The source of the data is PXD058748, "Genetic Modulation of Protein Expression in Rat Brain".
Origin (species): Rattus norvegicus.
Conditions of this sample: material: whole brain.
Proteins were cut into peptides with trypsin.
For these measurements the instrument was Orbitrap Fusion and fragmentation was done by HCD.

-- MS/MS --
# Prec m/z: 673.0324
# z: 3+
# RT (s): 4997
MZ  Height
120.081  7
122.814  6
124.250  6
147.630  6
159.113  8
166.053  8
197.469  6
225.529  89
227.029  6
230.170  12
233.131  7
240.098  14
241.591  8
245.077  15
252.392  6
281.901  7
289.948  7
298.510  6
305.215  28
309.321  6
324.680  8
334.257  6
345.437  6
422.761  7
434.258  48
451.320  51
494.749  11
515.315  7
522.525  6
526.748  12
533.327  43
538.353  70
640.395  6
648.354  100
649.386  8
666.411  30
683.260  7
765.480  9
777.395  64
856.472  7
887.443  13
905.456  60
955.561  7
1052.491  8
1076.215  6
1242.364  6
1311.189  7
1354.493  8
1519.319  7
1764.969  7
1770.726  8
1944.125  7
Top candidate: [TMTpro]-EVDEQM[Oxidation]LSVQSK[TMTpro]
Confidence: 99%
Formula: C73[13C]14H147N17[15N]4O30S
Monoisotopic mass: 2016.0695 Da
Matched intensity: 61%
Bond coverage: 10 of 11
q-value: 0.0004
Source protein: Tubulin beta chain (Tubb4a, A6KQR9)
Protein positions: 325-336
Protein's organism: Rattus norvegicus
Precursor neutral mass: 2016.075 Da
Marked peaks: 245.077 = int DE | 305.215 = tag ion | 434.258 = b1 | 451.320 = y1 | 515.315 = b2-H2O | 533.327 = b2 | 538.353 = y2 | 648.354 = b3 | 649.386 = y3-NH3 | 666.411 = y3 | 765.480 = y4 | 777.395 = b4 | 887.443 = b5-H2O | 905.456 = b5 | 1052.491 = b6